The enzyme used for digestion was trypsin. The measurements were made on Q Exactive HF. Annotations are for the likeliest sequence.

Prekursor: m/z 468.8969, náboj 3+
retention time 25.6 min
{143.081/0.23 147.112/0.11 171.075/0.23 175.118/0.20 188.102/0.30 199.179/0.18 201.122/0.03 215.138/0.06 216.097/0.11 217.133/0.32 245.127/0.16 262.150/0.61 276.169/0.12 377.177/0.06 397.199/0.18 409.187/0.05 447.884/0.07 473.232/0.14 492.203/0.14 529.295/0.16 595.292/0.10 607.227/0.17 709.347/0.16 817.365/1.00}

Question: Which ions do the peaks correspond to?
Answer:
- 175.118: y1
- 262.150: y2
- 377.177: y3
- 492.203: y4
- 607.227: y5
- 817.365: y7
- 409.187: y7^2
- 473.232: y8^2
- 595.292: y10^2
- 397.199: y10^3
- 216.097: b2
- 188.102: a2
- 217.133: int PF-28
- 245.127: int PF
- 276.169: int FK

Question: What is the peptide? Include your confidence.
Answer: {"NTPFKPLDDDSR": 0.99}